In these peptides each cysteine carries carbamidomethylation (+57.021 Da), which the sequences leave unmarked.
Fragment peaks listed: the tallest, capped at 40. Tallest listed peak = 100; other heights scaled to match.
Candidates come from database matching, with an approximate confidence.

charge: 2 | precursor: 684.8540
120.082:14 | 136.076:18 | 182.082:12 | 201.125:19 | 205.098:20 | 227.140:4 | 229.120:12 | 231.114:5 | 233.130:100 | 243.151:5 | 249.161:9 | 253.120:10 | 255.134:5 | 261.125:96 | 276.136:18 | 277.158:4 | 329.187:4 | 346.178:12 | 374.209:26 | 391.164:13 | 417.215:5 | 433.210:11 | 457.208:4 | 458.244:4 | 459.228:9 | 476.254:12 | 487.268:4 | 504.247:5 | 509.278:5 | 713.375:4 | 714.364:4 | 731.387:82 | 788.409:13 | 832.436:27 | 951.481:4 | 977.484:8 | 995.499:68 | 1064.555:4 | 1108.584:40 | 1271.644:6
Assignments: a2 at 233.130 | b2 at 261.125 | y7 at 731.387 | y9 at 995.499 | y10 at 1108.584 | y8 at 832.436 | b3 at 374.209 | internal FG at 205.098 | immonium Y at 136.076 | immonium F at 120.082 | internal TPF at 346.178 | internal YI-CO at 249.161 | y9-H2O at 977.484 | y11 at 1271.644 | y5 at 487.268 | internal YI at 277.158 | y7-H2O at 713.375 | y7-NH3 at 714.364
Proposed peptide: PYIYTPFGTGPR, probability 0.99
Molecular formula: C66H93N15O17; Mass error: +4.4 ppm; Explained intensity: 75%; Backbone bonds with an ion: 6 of 11; Protein match: Cytochrome P450 3A5 (CYP3A5, P20815); Organism: Homo sapiens; Precursor neutral mass: 1367.693 Da

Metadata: The biological material was derived from Homo sapiens. For these spectra the fragmentation method was HCD.